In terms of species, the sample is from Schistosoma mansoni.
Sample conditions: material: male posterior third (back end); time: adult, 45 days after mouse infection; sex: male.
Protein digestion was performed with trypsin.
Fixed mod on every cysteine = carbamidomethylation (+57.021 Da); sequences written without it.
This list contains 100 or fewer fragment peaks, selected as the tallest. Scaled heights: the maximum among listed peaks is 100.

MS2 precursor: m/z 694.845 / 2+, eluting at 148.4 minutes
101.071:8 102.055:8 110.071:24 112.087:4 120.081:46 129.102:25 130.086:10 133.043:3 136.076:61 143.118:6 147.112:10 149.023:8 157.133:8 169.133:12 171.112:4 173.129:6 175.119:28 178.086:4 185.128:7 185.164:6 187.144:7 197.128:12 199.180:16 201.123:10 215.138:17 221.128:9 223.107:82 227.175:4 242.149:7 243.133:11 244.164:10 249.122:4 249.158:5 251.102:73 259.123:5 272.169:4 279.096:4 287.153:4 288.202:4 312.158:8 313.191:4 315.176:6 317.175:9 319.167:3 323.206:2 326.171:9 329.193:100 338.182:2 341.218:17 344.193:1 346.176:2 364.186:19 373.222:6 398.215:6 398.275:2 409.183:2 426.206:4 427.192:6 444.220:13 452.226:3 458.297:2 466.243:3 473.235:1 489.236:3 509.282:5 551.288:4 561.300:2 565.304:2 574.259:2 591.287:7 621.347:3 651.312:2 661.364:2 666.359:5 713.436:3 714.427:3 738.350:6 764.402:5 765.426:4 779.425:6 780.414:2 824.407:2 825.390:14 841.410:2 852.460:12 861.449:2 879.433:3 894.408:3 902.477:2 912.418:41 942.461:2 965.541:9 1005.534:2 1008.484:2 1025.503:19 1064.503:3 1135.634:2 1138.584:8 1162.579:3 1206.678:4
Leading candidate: SYLISSFFN[Deamidated]GPR - 0.99
Mods: deamidation on N9
Elemental formula: C65H93N15O19
Bonds covered: 10 of 11
Precursor neutral mass: 1387.675 Da
Order not shown by the fragments: S1-Y2
Identified fragments: 112.087: imm R-NH3, 120.081: imm F, 136.076: imm Y, 173.129: int(IS-CO), 175.119: y1, 199.180: int(LI-CO), 201.123: int(IS), 223.107: a2, 227.175: int(LI), 251.102: b2, 272.169: y2, 329.193: y3, 346.176: b3-H2O, 364.186: b3, 426.206: y4-H2O, 427.192: y4-NH3, 444.220: y4, 574.259: y5-NH3, 591.287: y5, 738.350: y6, 825.390: y7, 894.408: y8-H2O, 912.418: y8, 1008.484: y9-NH3, 1025.503: y9, 1138.584: y10